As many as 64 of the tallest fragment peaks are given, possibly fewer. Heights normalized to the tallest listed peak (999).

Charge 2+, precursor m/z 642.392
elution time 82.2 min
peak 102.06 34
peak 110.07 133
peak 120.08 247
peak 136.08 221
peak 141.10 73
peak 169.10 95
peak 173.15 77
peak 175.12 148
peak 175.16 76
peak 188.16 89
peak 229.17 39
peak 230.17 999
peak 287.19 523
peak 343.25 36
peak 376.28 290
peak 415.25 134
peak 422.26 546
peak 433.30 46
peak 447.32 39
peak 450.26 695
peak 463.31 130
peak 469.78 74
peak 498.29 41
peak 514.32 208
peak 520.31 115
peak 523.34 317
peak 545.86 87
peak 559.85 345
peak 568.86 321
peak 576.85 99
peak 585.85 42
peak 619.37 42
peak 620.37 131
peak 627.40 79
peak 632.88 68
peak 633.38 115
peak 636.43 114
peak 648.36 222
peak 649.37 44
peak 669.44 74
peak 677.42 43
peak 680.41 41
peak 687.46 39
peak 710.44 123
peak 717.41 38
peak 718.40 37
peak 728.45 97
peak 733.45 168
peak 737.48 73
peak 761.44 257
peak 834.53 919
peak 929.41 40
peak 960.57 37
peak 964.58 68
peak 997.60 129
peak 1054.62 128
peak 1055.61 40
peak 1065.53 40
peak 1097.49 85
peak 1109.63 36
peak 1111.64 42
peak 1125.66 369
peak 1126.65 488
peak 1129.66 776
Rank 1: [+229.1629]-GYPTIK[+229.1629]F
ID confidence: firm, 98%
Modifications: a TMT 6/10/11-plex tag on the N-terminus and a TMT 6/10/11-plex tag on K6 | Explained intensity: 53% | Bond coverage: 6 of 6 | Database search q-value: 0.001
Peaks accounted for: 523.34 (y2+), 636.43 (y3+), 737.48 (y4+), 834.53 (y5+), 997.60 (y6+), 287.19 (b1+), 450.26 (b2+), 648.36 (b4+), 761.44 (b5+), 559.85 (b6++), 422.26 (a2+), 620.37 (a4+), 733.45 (a5+), 633.38 (precursor-H2O++), 120.08 (Imm-F), 136.08 (Imm-Y), 230.17 (cleaved tag)

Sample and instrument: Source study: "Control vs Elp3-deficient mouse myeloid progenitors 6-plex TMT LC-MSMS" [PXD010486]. The sample was sourced from Mus musculus. The study asks how loss of the tRNA-modifying Elongator subunit Elp3 changes the proteome of mouse bone marrow myeloid progenitors. Three pooled control (Elp3fl/fl) and three Elp3-deficient (Elp3fl/fl vav-iCre) samples were labelled with TMT 6-plex, combined and analysed together. Experimental condition: material: bone marrow myeloid progenitor cells (Lineage- Sca1- Kit+); genotypes mixed: control (Elp3 floxed) and Elp3-deficient (Elp3 floxed vav-iCre), 3 each. Protease used: trypsin. Mass spectrometer used: Q Exactive.